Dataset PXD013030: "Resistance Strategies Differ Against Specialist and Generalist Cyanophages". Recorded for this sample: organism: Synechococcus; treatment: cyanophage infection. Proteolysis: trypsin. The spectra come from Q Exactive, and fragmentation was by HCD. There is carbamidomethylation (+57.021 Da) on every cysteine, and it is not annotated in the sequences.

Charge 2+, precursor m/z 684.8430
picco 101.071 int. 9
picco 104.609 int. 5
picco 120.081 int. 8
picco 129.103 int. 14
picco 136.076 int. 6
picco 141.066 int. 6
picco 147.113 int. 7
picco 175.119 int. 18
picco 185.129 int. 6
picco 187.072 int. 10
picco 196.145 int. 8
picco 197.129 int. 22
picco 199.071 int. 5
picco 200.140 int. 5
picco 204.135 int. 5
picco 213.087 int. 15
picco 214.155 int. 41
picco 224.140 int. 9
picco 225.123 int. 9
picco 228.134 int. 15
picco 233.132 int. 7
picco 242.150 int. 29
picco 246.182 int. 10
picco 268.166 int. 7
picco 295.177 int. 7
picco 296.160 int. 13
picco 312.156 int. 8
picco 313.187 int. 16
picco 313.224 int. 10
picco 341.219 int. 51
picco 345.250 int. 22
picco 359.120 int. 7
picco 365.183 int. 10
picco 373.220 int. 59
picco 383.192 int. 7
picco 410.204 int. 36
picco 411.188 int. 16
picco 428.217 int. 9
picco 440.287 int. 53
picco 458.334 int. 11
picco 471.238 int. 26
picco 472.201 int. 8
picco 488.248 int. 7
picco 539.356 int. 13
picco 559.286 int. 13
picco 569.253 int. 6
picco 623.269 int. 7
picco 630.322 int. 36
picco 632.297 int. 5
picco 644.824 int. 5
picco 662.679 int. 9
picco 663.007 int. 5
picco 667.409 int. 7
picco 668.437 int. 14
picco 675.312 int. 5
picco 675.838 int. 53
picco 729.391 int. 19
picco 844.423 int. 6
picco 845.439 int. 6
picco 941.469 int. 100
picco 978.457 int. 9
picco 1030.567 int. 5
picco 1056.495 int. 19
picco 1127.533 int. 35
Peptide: QLADPDVAADPTR
Confidence: very high, 99%
Chemical formula: C57H93N17O22
Monoisotopic mass: 1367.6681 Da
Mass error: +2.4 ppm
Bond coverage: 10 of 12
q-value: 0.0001
Peak assignments:
y1+	175.12
y3+	373.22
y4+	488.25
y5+	559.29
y6+	630.32
y7+	729.39
y8+	844.42
y9+	941.47
y9++	471.24
y10+	1056.50
y11+	1127.53
b2+	242.15
b3+	313.19
b4+	428.22
b2-H2O+	224.14
b2-NH3+	225.12
b3-H2O+	295.18
b3-NH3+	296.16
b4-H2O+	410.20
b4-NH3+	411.19
b6-NH3+	623.27
b10-H2O+	978.46
a1+	101.07
a2+	214.16
prec-H2O++	675.84
int. LA	185.13
int. AD	187.07
int. DP	213.09
int. PDV	312.16
int. PDVA	383.19
int. PDVAAD	569.25